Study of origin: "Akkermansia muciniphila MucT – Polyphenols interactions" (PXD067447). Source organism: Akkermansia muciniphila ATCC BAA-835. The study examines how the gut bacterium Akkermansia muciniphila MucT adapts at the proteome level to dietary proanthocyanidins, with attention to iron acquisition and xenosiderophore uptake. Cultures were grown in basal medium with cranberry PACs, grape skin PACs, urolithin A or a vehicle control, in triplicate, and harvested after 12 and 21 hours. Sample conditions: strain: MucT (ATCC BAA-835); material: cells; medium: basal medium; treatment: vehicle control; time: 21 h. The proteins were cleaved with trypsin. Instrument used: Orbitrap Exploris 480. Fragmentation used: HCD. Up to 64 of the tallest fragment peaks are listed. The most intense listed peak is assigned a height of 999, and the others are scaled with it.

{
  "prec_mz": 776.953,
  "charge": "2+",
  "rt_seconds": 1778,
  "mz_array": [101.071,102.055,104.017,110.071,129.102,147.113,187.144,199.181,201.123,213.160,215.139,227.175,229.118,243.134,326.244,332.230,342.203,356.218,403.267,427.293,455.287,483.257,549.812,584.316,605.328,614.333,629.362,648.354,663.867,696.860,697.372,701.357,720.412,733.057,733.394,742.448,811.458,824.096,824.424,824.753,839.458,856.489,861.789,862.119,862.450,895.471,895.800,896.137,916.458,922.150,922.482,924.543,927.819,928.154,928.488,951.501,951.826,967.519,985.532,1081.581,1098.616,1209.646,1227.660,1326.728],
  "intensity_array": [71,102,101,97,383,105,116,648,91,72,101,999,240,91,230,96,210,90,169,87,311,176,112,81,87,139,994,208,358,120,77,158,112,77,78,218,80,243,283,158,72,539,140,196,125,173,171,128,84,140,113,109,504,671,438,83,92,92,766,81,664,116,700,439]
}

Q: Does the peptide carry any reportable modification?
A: No, there is none to report.

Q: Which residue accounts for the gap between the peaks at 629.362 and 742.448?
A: A residue mass of 113.084, that of leucine or isoleucine (L/I), matches the observed gap of 113.086.

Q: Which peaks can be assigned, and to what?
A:
- y1, 147.113
- y3, 332.230
- y4, 403.267
- y6, 629.362
- y7, 742.448
- y8, 856.489
- y9, 985.532
- y10, 1098.616
- y10^2+, 549.812
- y11, 1227.660
- y11^2+, 614.333
- y12, 1326.728
- y12^2+, 663.867
- y13^2+, 720.412
- b2, 227.175
- b3, 326.244
- b4, 455.287
- b7, 811.458
- b8, 924.543
- y1-H2O, 129.102
- y8-NH3, 839.458
- y9-H2O, 967.519
- y10-NH3, 1081.581
- y11-H2O, 1209.646
- y11-H2O^2+, 605.328
- a2, 199.181
- a4, 427.293
- VE-CO internal, 201.123
- LV internal, 213.160
- EL-CO internal, 215.139
- VE internal, 229.118
- EL internal, 243.134
- LVE internal, 342.203
- PEAGK internal, 483.257
- E immonium, 102.055

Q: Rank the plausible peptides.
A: LLVELENLPEAGKK (0.99)

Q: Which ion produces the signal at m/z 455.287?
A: The identity of the m/z 455.287 peak is b4: the first 4 residues (LLVE), charge 1+.

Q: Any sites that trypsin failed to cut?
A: Yes; the enzyme missed 1, after K13.

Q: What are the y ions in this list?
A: y1, y3, y4, y6, y7, y8, y9, y10, y11, y12 and y13.

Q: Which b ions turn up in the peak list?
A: b2, b3, b4, b7 and b8.